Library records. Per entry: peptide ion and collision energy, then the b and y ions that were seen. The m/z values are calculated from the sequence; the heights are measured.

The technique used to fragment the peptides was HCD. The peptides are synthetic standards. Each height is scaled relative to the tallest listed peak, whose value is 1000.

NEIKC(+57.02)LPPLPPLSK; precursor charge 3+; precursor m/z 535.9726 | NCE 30
• 541.334 1000 = y5
• 424.766 700 = y8^2+
• 751.471 600 = y7
• 848.524 350 = y8
• 758.387 120 = b6
• 376.239 90 = y7^2+
• 654.419 90 = y6
• 271.171 80 = y5^2+
• 444.282 80 = y4
• 428.223 50 = b7^2+
• 147.113 40 = y1
• 234.145 40 = y2
• 476.750 30 = b8^2+
• 645.302 30 = b5
• 347.229 20 = y3
• 485.272 20 = b4
• 630.344 10 = b11^2+
• 855.439 10 = b7

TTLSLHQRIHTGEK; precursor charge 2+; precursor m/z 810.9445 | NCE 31
• 737.892 1000 = b13^2+
• 434.225 770 = y4
• 1105.586 630 = y9
• 1187.664 600 = b10
• 968.527 520 = y8
• 653.362 490 = b6
• 571.283 420 = y5
• 333.177 380 = y3
• 553.297 350 = y9^2+
• 709.897 350 = y12^2+
• 1050.605 350 = b9
• 1305.702 280 = y11
• 937.521 270 = b8
• 840.469 240 = y7
• 644.860 230 = b11^2+
• 673.370 220 = b12^2+
• 609.839 210 = y10^2+
• 203.103 180 = b2
• 594.336 180 = b10^2+
• 1218.670 180 = y10
• 1288.712 170 = b11
• 147.113 140 = y1
• 781.420 140 = b7
• 403.219 120 = b4
• 684.367 80 = y6
• 316.187 60 = b3

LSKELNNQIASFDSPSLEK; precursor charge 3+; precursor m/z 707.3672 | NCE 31
• 1080.521 1000 = y10
• 1009.484 750 = y9
• 573.324 590 = y5
• 660.356 590 = y6
• 775.383 560 = y7
• 927.489 400 = b8
• 464.248 390 = b8^2+
• 922.452 330 = y8
• 400.219 190 = b7^2+
• 1193.605 160 = y11
• 201.123 150 = b2
• 685.388 150 = b6
• 571.345 130 = b5
• 799.431 120 = b7
• 458.261 110 = b4
• 276.155 90 = y2
• 389.239 80 = y3
• 147.113 70 = y1
• 520.790 70 = b9^2+
• 476.271 60 = y4
• 329.218 40 = b3
• 556.309 40 = b10^2+
• 1040.573 40 = b9
• 287.166 20 = y5^2+
• 343.198 20 = b6^2+
• 461.729 20 = y8^2+
• 505.245 20 = y9^2+
• 960.489 20 = y17^2+
• 1004.005 20 = y18^2+
• 1111.611 20 = b10
• 1198.643 10 = b11

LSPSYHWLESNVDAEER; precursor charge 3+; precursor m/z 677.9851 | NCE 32
• 619.268 1000 = y5
• 916.416 610 = y15^2+
• 504.241 510 = y4
• 1048.454 380 = y9
• 1347.618 360 = y11
• 919.412 350 = y8
• 1161.538 350 = y10
• 201.123 310 = b2
• 718.337 280 = y6
• 304.162 260 = y2
• 742.842 200 = y12^2+
• 832.380 150 = y7
• 175.119 140 = y1
• 959.932 140 = y16^2+
• 433.204 90 = y3
• 867.890 80 = y14^2+
• 824.374 60 = y13^2+
• 871.410 60 = b7
• 1484.676 30 = y12

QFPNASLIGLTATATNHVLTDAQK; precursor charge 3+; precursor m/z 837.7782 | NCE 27
• 1119.082 1000 = b22^2+
• 1118.600 978 = y22^2+
• 820.934 562 = y16^2+
• 877.476 371 = y17^2+
• 977.534 292 = y19^2+
• 276.134 259 = b2
• 934.018 169 = y18^2+
• 1013.052 146 = y20^2+
• 1126.585 124 = y10
• 675.367 112 = y6
• 735.881 112 = y14^2+
• 1070.074 101 = y21^2+
• 685.357 90 = y13^2+
• 346.208 79 = y3
• 792.423 79 = y15^2+
• 147.113 67 = y1
• 1025.537 67 = y9
• 911.495 56 = y8
• 1197.622 56 = y11
• 1298.670 56 = y12
• 1470.755 56 = y14
• 562.283 45 = y5
• 563.796 45 = y10^2+
• 1369.707 45 = y13
• 461.235 34 = y4
• 558.267 34 = b5
• 649.839 34 = y12^2+
• 869.450 34 = b17^2+

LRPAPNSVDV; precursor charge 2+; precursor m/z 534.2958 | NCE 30
• 233.113 1000 = y2
• 736.410 880 = b7
• 835.478 850 = b8
• 950.505 490 = b9
• 368.709 470 = b7^2+
• 438.282 400 = b4
• 270.192 360 = b2
• 649.378 340 = b6
• 118.086 210 = y1
• 475.756 210 = b9^2+
• 325.193 140 = b6^2+
• 798.399 110 = y8
• 630.309 100 = y6
• 418.243 80 = b8^2+
• 268.171 70 = b5^2+
• 332.182 50 = y3

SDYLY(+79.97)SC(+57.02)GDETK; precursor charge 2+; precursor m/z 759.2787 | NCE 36
• 1039.344 1000 = y8
• 796.314 730 = y7
• 366.130 590 = b3
• 549.251 320 = y5
• 147.113 290 = y1
• 203.066 280 = b2
• 248.160 270 = y2
• 1152.428 270 = y9
• 709.282 250 = y6
• 377.203 200 = y3
• 492.230 150 = y4
• 576.718 130 = y9^2+
• 520.176 70 = y8^2+

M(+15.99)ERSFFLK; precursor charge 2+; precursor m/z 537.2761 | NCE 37
• 147.113 1000 = y1
• 814.355 760 = b6
• 667.287 710 = b5
• 260.197 350 = y2
• 927.439 130 = b7
• 520.218 80 = b4
• 334.147 50 = b5^2+
• 407.265 50 = y3
• 433.186 40 = b3
• 641.366 40 = y5
• 399.237 30 = y6^2+
• 463.758 30 = y7^2+
• 277.085 20 = b2
• 407.681 20 = b6^2+
• 797.467 20 = y6
• 554.334 10 = y4

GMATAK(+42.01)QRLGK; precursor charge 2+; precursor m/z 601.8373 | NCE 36
• 842.521 1000 = y7
• 189.069 870 = b2
• 771.484 790 = y6
• 943.568 760 = y8
• 1014.605 640 = y9
• 601.378 560 = y5
• 472.288 360 = y8^2+
• 260.106 260 = b3
• 421.764 210 = y7^2+
• 507.806 210 = y9^2+
• 473.319 180 = y4
• 204.134 160 = y2
• 386.245 150 = y6^2+
• 147.113 120 = y1
• 317.218 110 = y3
• 361.154 90 = b4
• 573.327 40 = y10^2+
• 1056.562 40 = b10
• 432.191 20 = b5
• 999.540 20 = b9

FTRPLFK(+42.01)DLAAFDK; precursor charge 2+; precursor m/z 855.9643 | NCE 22
• 1047.562 1000 = b8
• 1564.816 850 = b13
• 664.366 830 = y6
• 147.113 800 = y1
• 782.912 660 = b13^2+
• 1449.789 610 = b12
• 651.864 560 = b11^2+
• 1302.720 520 = b11
• 409.208 500 = y3
• 1231.683 480 = b10
• 1306.704 420 = y11
• 262.140 260 = y2
• 405.224 250 = b3
• 616.345 220 = b10^2+
• 480.245 150 = y4

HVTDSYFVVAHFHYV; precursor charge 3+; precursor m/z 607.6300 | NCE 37
• 237.135 1000 = b2
• 703.305 850 = b6
• 850.373 740 = b7
• 418.208 730 = y3
• 540.241 550 = b5
• 281.150 260 = y2
• 773.373 260 = y6
• 949.441 240 = b8
• 702.336 230 = y5
• 872.441 230 = y7
• 565.277 210 = y4
• 453.209 200 = b4
• 118.086 170 = y1
• 1119.547 150 = b10
• 971.510 130 = y8
• 351.672 90 = y5^2+
• 628.807 90 = b11^2+
• 387.190 80 = y6^2+

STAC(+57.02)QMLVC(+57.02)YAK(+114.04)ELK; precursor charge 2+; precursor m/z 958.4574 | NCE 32
• 1025.508 1000 = y7
• 1124.577 880 = y8
• 1237.661 660 = y9
• 1368.701 460 = y10
• 631.377 380 = y4
• 702.414 330 = y5
• 865.478 270 = y6
• 1496.760 170 = y11
• 147.113 160 = y1
• 679.254 150 = b6
• 260.197 120 = y2
• 389.239 120 = y3
• 792.338 110 = b7
• 548.213 90 = b5
• 189.087 70 = b2
• 260.124 60 = b3

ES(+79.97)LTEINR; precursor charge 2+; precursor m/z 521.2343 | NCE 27
• 632.336 1000 = y5
• 531.289 850 = y4
• 266.148 700 = y4^2+
• 402.246 700 = y3
• 289.162 520 = y2
• 316.672 160 = y5^2+
• 175.119 110 = y1
• 745.420 110 = y6
• 297.048 50 = b2
• 912.419 20 = y7
• 373.214 10 = y6^2+
• 410.132 10 = b3

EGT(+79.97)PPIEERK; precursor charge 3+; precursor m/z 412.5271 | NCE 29
• 386.222 1000 = y6^2+
• 434.748 930 = y7^2+
• 561.299 490 = y4
• 771.436 250 = y6
• 674.383 180 = y5
• 432.257 160 = y3
• 152.111 60 = y2^2+
• 337.695 50 = y5^2+
• 281.153 40 = y4^2+
• 303.214 40 = y2
• 216.632 30 = y3^2+
• 368.085 30 = b3
• 147.113 20 = y1
• 187.071 10 = b2
• 868.489 10 = y7